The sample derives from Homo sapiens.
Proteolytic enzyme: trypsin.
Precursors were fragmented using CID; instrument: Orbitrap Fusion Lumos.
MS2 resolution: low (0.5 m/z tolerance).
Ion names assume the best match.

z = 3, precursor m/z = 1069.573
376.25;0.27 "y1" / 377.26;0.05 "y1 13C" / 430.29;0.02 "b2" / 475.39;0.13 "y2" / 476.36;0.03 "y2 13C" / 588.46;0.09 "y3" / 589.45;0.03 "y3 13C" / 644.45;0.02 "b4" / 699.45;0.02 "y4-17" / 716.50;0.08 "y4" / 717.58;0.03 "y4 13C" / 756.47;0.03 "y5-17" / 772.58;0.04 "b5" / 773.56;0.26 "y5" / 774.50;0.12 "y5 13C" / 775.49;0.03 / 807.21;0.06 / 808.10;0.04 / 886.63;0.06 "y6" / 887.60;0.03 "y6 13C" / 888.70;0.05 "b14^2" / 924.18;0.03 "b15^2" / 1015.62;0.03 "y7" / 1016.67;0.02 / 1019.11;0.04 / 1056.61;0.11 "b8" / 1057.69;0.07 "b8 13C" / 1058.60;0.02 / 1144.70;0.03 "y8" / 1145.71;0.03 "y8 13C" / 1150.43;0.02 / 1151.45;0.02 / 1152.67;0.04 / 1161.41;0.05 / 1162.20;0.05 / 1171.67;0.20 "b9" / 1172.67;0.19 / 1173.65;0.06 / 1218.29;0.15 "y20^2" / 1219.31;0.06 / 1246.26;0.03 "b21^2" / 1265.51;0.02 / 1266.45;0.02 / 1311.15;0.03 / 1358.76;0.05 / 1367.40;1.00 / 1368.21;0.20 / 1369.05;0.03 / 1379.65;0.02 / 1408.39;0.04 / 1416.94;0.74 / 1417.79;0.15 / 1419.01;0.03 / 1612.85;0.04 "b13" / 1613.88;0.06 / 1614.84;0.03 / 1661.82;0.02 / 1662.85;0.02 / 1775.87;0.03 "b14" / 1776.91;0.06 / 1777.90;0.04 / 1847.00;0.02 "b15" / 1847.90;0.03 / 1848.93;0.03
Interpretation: [TMT6plex]-TVTLQGNLDPC[Carbamidomethyl]ALYASEEEIGQLVK[TMT6plex]
Estimated probability: 99%
Also possible: none found
PTMs: a TMT 6/10/11-plex tag on the N-terminus, carbamidomethylation on C11 and a TMT 6/10/11-plex tag on K25
Backbone bonds with an ion: 16 of 24
Protein's organism: Homo sapiens